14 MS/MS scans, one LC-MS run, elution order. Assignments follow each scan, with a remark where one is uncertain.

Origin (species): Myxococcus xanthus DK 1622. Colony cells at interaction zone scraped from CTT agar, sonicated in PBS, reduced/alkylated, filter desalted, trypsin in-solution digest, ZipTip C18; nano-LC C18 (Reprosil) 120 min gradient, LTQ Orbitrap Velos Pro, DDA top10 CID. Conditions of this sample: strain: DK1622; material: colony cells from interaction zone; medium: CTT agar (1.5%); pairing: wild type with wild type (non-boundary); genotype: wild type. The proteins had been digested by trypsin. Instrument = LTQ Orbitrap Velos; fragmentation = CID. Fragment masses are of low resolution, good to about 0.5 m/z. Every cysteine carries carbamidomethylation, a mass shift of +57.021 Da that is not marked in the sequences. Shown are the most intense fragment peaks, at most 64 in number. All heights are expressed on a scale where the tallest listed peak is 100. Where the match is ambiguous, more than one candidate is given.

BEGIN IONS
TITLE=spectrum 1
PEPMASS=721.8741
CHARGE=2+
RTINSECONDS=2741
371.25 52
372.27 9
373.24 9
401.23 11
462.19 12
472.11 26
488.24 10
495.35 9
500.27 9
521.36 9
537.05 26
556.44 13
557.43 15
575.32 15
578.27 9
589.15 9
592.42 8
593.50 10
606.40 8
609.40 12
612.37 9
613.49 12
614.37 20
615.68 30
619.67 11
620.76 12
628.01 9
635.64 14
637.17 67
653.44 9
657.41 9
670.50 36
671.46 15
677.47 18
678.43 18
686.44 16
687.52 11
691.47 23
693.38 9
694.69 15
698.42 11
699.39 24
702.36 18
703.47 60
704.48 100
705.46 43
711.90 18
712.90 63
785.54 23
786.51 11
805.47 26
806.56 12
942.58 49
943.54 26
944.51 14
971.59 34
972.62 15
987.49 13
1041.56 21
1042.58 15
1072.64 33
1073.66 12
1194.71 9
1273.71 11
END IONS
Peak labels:
- y5, 556.44
- y6 +N, 670.50
- y7 +D, 785.54
- y8 +W, 971.59
- y9 +T, 1072.64
- y11 2+ +AE, 637.17
- y12 2+ +V, 686.44
- y6-NH3, 653.44
- b4 or y3, 371.25
- y9 2+ or b10 2+, 537.05
- parent-H2O 2+, 712.90
- y6 iso1, 671.46
- y7 iso1, 786.51
- y8 iso1, 972.62
- y9 iso1, 1073.66
What it could be:
* AVAETWDNGKPVR 0.99

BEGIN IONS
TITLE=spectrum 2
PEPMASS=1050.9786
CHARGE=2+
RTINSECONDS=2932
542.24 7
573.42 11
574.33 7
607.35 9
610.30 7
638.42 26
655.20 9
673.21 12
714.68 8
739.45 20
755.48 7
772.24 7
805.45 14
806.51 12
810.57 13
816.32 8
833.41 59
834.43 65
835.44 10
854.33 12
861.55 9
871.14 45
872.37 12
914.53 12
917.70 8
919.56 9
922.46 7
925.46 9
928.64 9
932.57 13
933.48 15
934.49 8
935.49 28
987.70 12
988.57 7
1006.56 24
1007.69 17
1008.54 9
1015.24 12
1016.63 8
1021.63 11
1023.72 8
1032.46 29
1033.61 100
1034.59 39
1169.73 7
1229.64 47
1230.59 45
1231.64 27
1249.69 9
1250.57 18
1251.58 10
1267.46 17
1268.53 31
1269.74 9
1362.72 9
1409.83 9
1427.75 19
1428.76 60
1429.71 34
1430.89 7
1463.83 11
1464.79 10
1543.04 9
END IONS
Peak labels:
- y6, 607.35
- y8 +PE, 833.41
- y9 +V, 932.57
- y12 +PAE, 1229.64
- y14 +PT, 1427.75
- y14 2+, 714.68
- y15 2+ +N[+0.9840], 772.24
- y17 2+ +PT, 871.14
- y18 2+ +D, 928.64
- b8, 872.37
- b12, 1268.53
- y9-H2O, 914.53
- b5-NH3, 542.24
- b8-H2O, 854.33
- b12-H2O, 1250.57
- y12 iso1, 1230.59
What it could be:
* MNDPTN[+0.9840]PTPAEVPESAQSSK 0.30
* something else 0.70

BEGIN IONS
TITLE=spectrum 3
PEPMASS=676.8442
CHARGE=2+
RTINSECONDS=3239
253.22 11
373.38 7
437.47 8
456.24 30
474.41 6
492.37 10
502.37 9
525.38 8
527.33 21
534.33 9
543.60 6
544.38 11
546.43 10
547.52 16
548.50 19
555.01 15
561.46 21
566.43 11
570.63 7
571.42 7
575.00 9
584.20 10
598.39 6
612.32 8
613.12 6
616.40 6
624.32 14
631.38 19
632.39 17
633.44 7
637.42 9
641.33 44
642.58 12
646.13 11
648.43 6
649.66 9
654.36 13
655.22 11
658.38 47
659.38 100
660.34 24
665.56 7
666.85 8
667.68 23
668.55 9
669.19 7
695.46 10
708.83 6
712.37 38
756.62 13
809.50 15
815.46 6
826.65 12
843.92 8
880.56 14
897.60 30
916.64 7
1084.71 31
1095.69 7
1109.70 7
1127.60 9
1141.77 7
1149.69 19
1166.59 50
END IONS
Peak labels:
- y5, 456.24
- y6 +A, 527.33
- y8 +AN, 712.37
- b9, 897.60
- b11 +PT, 1095.69
- b12 +A, 1166.59
- b5-NH3, 525.38
- b6-NH3 or y7-NH3, 624.32
- y7 or b6, 641.33
- parent-H2O 2+, 667.68
What it could be:
* LNAENVANAPTAPA 0.90

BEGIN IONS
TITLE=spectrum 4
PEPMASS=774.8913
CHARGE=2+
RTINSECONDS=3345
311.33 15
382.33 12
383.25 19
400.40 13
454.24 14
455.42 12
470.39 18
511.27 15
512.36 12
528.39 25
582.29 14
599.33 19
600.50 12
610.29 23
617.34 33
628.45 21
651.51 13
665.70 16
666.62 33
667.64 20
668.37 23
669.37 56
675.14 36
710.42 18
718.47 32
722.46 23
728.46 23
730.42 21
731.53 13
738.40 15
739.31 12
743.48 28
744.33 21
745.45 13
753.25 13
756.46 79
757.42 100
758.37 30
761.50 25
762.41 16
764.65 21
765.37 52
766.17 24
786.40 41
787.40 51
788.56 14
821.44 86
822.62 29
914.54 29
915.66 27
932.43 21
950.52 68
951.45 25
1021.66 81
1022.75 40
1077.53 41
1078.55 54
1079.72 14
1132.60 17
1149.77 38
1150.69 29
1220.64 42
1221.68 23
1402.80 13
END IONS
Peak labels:
- y4, 454.24
- y5 +Y, 617.34
- y7 +GF, 821.44
- y8 +E, 950.52
- y9 +A, 1021.66
- y10 +Q, 1149.77
- y11 +A, 1220.64
- y12 2+ +Q, 675.14
- y13 2+ +S, 718.47
- b4, 400.40
- b5 +Q, 528.39
- b6 +A, 599.33
- b7 +E, 728.46
- b9 +GF, 932.43
- b13, 1402.80
- y10-NH3, 1132.60
- b4-H2O, 382.33
- b5-NH3, 511.27
- b6-NH3, 582.29
- b7-H2O, 710.42
- b9-H2O, 914.54
- b10-H2O, 1077.53
- b10-NH3, 1078.55
- y3 or b4-NH3, 383.25
- y7 iso1, 822.62
- y8 iso1, 951.45
- y9 iso1, 1022.75
- b10-NH3 iso1, 1079.72
- y10 iso1, 1150.69
- y11 iso1, 1221.68
What it could be:
* LSQAQAEGFYAVHK 0.99

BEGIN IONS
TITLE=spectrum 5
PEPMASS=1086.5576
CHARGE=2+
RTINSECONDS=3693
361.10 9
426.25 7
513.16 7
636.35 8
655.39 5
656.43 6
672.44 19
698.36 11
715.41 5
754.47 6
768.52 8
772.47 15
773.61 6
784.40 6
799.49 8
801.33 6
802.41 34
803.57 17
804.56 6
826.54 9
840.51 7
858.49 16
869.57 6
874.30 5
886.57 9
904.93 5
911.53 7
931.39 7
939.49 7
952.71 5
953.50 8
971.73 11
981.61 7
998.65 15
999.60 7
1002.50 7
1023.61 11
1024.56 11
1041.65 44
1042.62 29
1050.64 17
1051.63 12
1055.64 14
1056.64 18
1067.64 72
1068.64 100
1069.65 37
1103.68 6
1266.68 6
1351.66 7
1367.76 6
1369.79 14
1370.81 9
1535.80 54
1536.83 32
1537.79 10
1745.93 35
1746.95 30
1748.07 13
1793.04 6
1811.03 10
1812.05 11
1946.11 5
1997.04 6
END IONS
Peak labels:
- y3 +GER, 361.10
- y7, 802.41
- y8 +E, 931.39
- y9 +A, 1002.50
- y10 +T, 1103.68
- y11 +Y, 1266.68
- y12 +T, 1367.76
- y14 +PA, 1535.80
- y14 2+, 768.52
- y16 +PL, 1745.93
- y18 +SL, 1946.11
- b4, 426.25
- b6 +PL, 636.35
- b8 +PA, 804.56
- b10 +TY, 1068.64
- b13 +TAE, 1369.79
- b17, 1811.03
- b19 +GE, 1997.04
- y7-H2O, 784.40
- b7-H2O, 715.41
- b10-H2O, 1050.64
- b13-H2O, 1351.66
- b17-H2O, 1793.04
- y7 iso1, 803.57
- b10 iso1, 1069.65
- b13 iso1, 1370.81
- y14 iso1, 1536.83
- y16 iso1, 1746.95
- b17 iso1, 1812.05
What it could be:
* KPSLPLPATYTAEPTQDGER via the M+1 peak 0.99

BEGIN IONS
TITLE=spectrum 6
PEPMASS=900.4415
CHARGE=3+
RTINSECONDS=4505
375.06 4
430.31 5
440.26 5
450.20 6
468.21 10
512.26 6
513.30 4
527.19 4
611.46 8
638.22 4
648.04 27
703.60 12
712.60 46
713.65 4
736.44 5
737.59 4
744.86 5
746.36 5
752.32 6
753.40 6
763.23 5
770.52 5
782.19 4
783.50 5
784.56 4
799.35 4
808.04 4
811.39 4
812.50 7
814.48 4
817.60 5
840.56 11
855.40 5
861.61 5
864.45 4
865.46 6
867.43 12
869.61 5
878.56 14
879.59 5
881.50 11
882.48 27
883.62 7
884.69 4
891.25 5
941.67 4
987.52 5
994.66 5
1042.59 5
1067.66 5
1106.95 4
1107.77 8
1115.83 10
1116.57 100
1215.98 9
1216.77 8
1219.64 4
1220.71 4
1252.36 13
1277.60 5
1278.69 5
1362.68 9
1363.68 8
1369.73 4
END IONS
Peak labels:
- y4, 512.26
- y5 +V, 611.46
- y7 +TA, 783.50
- y8 +G, 840.56
- y9 +T, 941.67
- y10 +T, 1042.59
- y12 +CC, 1362.68
- y15 2+ +ATV, 817.60
- y19 2+, 1067.66
- y20 2+ +P, 1115.83
- y22 2+ +SL, 1215.98
- y24 3+ +PA, 867.43
- b5, 468.21
- b8 +PWN, 865.46
- b9 +E, 994.66
- y12 iso1, 1363.68
What it could be:
* VPASLPWNEAATVCCTTGTAVHTVR via the M+1 peak 0.70
* VPASLPWN[+0.9840]EAATVCCTTGTAVHTVR 0.10
* something else 0.20
The extra dalton could be deamidation or an isotope peak.

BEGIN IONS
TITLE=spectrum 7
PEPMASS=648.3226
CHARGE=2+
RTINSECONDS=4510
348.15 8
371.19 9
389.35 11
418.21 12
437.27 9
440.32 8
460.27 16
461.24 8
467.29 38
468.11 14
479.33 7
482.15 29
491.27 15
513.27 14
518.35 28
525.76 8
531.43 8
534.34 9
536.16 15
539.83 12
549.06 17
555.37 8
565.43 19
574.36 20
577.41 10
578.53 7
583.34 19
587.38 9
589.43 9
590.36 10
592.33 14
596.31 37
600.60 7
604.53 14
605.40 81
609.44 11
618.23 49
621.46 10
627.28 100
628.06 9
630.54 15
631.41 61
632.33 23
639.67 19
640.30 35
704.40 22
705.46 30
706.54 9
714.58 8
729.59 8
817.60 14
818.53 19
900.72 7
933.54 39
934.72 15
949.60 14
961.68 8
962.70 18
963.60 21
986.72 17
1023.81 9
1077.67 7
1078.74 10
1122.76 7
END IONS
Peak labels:
- y3 +LTR, 389.35
- y4 +E, 518.35
- y5 +A, 589.43
- y6 +D, 704.40
- y7 +L, 817.60
- y9 +EM, 1077.67
- b3 +FAE, 348.15
- b4 +M, 479.33
- b5 +L, 592.33
- b5-H2O, 574.36
- parent-NH3 2+, 640.30
What it could be:
* FAEMLDAELTR 0.90

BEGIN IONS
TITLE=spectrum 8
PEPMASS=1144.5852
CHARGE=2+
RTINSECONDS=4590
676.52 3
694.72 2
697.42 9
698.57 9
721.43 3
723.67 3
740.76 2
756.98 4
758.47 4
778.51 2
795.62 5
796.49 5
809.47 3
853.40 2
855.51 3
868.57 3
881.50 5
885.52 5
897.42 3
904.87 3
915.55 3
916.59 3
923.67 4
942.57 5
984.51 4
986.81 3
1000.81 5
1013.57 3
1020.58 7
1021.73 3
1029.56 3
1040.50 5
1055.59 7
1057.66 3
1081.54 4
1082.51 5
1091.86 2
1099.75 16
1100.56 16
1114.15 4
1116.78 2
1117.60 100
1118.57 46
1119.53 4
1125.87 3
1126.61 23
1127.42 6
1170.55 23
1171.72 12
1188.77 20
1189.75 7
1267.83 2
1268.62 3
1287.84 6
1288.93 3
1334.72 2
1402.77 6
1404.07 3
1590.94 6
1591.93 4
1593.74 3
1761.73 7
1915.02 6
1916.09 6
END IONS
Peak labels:
- y6, 697.42
- y8 +PE, 923.67
- y9 +P, 1020.58
- y10 +P, 1117.60
- y11 +A, 1188.77
- y12 +V, 1287.84
- y13 +D, 1402.77
- b10, 1100.56
- b12 +AP, 1268.62
- y7-NH3, 809.47
- y10-H2O, 1099.75
- y11-H2O, 1170.55
- b7-H2O, 721.43
- b8-H2O, 868.57
- b9-NH3, 984.51
- b10-H2O, 1082.51
- y9 iso1, 1021.73
- y10 iso1, 1118.57
- y11-H2O iso1, 1171.72
- y11 iso1, 1189.75
- y12 iso1, 1288.93
What it could be:
* LALDDPNFDVAPPPEPQVPEK 0.90

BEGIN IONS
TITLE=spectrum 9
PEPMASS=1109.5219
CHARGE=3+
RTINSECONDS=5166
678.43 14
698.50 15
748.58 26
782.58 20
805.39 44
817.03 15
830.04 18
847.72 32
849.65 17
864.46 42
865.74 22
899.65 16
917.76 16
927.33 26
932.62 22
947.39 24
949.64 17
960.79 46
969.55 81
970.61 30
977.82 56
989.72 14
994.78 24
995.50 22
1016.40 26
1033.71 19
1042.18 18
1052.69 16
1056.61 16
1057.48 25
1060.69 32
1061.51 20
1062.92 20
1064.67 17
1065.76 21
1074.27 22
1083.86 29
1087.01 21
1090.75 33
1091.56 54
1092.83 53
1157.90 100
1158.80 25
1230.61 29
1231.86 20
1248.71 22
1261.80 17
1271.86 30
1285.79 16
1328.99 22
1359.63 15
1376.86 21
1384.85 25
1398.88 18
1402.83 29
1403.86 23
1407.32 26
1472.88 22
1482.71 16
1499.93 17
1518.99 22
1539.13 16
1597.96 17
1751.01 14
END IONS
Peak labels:
- y7, 805.39
- y9 +AA, 947.39
- y10 +I, 1060.69
- y11 +P, 1157.90
- y12 +Q, 1285.79
- y20 2+, 1042.18
- y25 2+, 1328.99
- y29 2+, 1499.93
- b14, 1402.83
- b17 2+ +AGY, 847.72
- b18 +G, 1751.01
- b25 2+, 1261.80
- b14-H2O, 1384.85
- y10 iso1, 1061.51
- y11 iso1, 1158.80
- b14 iso1, 1403.86
What it could be:
* SLQN[+0.9840]AGVDPTFLSAAGYGQYQPIAANDSAENR 0.20
* SLQNAGVDPTFLSAAGYGQ[+0.9840]YQPIAANDSAENR 0.20
* SLQ[+0.9840]NAGVDPTFLSAAGYGQYQPIAANDSAENR 0.15
* SLQNAGVDPTFLSAAGYGQYQPIAANDSAENR via the M+1 peak 0.05
* something else 0.40

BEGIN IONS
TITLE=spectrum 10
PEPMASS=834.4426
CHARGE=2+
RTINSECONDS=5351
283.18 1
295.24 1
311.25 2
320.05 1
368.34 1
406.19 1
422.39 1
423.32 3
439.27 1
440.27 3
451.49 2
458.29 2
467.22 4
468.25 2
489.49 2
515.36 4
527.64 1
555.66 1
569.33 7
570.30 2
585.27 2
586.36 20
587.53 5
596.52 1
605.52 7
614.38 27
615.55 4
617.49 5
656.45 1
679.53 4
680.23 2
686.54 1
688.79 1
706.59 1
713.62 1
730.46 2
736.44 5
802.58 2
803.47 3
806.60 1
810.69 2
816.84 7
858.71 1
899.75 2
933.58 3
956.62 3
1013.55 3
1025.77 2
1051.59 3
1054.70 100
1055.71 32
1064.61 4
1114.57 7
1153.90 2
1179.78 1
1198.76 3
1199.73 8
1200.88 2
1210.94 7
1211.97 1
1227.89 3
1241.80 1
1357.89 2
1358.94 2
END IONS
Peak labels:
- y7, 617.49
- y8 +I, 730.46
- y11 +PVQ, 1054.70
- y14 2+ +FGV, 679.53
- b4, 515.36
- b5 +V, 614.38
- b9, 1051.59
- b3-H2O, 440.27
- a5, 586.36
- b5 iso1, 615.55
- y11 iso1, 1055.71
What it could be:
* YFFGVPVQIGAGGVEK 0.99

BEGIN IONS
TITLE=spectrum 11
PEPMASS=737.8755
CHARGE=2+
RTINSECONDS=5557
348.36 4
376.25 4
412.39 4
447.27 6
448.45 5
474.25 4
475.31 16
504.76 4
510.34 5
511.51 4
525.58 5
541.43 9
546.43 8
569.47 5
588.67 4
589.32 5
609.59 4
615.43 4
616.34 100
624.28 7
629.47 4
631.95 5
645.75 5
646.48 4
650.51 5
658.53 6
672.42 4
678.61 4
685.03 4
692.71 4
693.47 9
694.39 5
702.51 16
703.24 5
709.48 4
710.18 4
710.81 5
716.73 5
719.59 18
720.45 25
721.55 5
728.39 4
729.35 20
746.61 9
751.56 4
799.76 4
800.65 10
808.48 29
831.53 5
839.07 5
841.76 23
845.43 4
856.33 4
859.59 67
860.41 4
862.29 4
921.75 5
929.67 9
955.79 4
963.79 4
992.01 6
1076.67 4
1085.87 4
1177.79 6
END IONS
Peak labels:
- y6, 616.34
- y8 +AL, 800.65
- y9 +E, 929.67
- y10 +F, 1076.67
- b5, 546.43
- b7 +EA, 746.61
- b8 +L, 859.59
- b10 +PE, 1085.87
- b7-H2O, 728.39
- b8-H2O, 841.76
- b8 iso1, 860.41
What it could be:
* ALTLFEALPEGQEG 0.90

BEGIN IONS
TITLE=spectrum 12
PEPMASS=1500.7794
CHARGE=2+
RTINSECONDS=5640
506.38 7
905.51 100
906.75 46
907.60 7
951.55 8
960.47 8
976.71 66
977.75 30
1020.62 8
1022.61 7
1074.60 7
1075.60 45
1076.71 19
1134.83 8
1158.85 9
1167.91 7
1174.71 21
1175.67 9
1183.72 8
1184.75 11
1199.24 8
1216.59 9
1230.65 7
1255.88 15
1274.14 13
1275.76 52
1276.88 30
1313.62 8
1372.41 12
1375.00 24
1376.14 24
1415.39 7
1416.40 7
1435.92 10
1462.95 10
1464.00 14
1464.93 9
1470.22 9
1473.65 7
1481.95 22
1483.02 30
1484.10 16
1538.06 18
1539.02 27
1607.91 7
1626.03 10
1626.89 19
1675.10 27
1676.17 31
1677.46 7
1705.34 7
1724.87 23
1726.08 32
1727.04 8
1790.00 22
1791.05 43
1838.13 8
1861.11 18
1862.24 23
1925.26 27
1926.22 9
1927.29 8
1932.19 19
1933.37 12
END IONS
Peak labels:
- y8, 905.51
- y9 +A, 976.71
- y10 +V, 1075.60
- y11 +V, 1174.71
- y12 +T, 1275.76
- y13 +V, 1375.00
- y14 +Y, 1538.06
- y15 +H, 1675.10
- y16 +D, 1790.00
- y17 +A, 1861.11
- y18 +A, 1932.19
- y23 2+, 1216.59
- y24 2+ +D, 1274.14
- y27 2+ +SPV, 1415.39
- b15, 1462.95
- b16 +Y, 1626.03
- b17 +V, 1724.87
- b19 +TV, 1925.26
- b16-H2O, 1607.91
- y9 iso1, 977.75
- y10 iso1, 1076.71
- y11 iso1, 1175.67
- y12 iso1, 1276.88
- y13 iso1, 1376.14
- y15 iso1, 1676.17
- y17 iso1, 1862.24
- b19 iso1, 1926.22
- y18 iso1, 1933.37
What it could be:
* GISPVDVADLTAADHYVTVVAPGYALTQR via the M+1 peak 0.98

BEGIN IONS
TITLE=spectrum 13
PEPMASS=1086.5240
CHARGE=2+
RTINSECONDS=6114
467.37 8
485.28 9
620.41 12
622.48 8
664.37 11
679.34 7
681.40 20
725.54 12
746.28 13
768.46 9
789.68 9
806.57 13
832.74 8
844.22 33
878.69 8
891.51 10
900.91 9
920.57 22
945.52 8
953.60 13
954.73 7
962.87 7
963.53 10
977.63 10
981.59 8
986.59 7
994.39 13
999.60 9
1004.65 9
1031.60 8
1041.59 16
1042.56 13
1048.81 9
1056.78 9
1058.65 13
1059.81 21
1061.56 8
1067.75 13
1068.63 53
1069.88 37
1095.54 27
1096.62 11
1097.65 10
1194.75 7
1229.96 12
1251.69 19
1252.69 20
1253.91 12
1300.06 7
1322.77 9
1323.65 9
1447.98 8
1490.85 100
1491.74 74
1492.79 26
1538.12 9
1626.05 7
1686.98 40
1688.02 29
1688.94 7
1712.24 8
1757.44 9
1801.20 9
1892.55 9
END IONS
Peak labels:
- y8, 999.60
- y11 +GVP, 1252.69
- y12 +A, 1323.65
- y14 +PA, 1491.74
- y16 2+ +PV, 844.22
- y19 2+ +ADL, 994.39
- b5, 485.28
- b7 +PV, 681.40
- b10 +PAA, 920.57
- b11 +G, 977.63
- y8-H2O, 981.59
- b5-H2O, 467.37
- b7-NH3, 664.37
- b12-H2O, 1058.65
- y14 iso1, 1492.79
What it could be:
* NAADLPVPAAGVPCISN[+0.9840]DSFR 0.35
* something else 0.65

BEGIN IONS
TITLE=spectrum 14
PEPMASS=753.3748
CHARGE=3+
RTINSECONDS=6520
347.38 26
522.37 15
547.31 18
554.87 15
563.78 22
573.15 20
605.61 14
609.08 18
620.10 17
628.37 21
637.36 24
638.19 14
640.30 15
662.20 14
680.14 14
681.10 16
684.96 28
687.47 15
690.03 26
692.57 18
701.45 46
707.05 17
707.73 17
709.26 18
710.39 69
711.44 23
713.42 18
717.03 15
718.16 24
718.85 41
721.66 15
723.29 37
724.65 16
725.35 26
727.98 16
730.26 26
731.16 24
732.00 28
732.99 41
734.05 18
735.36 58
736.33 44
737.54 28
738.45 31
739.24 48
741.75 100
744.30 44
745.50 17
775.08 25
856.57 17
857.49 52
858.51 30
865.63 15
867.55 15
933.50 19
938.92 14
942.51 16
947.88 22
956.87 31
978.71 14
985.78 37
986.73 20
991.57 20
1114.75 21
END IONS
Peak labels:
- y3 +SIK, 347.38
- y5 +TV, 547.31
- y6 +Y, 710.39
- y7 +F, 857.49
- y8 +Q, 985.78
- y9 +E, 1114.75
- y12 2+ +GTT, 687.47
- b6, 713.42
- b9 +GDG, 942.51
- b10 2+ +T, 522.37
- b11 2+ +T, 573.15
- b12 2+ +E, 637.36
- b13 2+ +Q, 701.45
- b14 2+ +F, 775.08
- b15 2+ +Y, 856.57
- b17 2+ +TV, 956.87
- b8-H2O, 867.55
- b13-H2O 2+ or y6-H2O, 692.57
- y6 iso1, 711.44
- y7 iso1, 858.51
- y8 iso1, 986.73
What it could be:
* FRPNPTGDGTTEQFYTVSIK 0.99